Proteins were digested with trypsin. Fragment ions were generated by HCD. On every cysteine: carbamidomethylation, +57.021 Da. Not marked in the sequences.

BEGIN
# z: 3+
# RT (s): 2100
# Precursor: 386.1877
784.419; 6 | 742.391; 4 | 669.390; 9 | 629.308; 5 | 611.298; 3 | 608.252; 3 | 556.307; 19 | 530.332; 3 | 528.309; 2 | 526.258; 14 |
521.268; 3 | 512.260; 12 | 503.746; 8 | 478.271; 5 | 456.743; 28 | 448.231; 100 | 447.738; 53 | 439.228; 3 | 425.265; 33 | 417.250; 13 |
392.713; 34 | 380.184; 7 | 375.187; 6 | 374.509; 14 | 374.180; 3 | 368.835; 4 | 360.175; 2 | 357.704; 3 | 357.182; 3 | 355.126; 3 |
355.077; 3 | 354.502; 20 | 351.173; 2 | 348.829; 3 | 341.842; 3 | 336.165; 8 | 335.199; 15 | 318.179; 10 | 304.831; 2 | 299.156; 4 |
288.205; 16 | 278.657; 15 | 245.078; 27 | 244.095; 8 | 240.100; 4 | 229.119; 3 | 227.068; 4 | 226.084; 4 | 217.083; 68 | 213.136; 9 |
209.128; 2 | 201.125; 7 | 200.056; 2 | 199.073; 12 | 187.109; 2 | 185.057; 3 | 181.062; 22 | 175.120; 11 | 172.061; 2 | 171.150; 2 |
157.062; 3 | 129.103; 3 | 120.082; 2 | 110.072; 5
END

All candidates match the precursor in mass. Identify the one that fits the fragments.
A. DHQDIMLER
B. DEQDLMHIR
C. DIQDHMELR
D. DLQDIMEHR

Answer: B
Series b and y, matched ions: 4 for A, 13 for B, 7 for C and 4 for D.

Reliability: secure
Peaks accounted for: y1+ = 175.120, y2+ = 288.205, y3+ = 425.265, y3++ = 213.136, y4+ = 556.307, y4++ = 278.657, y5+ = 669.390, y5++ = 335.199, y6+ = 784.419, y6++ = 392.713, y7++ = 456.743, y7+++ = 304.831, y8++ = 521.268, b2+ = 245.078, y7-H2O++ = 447.738, y7-NH3++ = 448.231, y8-H2O++ = 512.260, b2-H2O+ = 227.068, b3-H2O+ = 355.126, a2+ = 217.083, precursor-H2O+++ = 380.184, internal DL-CO = 201.125, internal DL = 229.119, internal QD = 244.095, internal QDL = 357.182, imm H = 110.072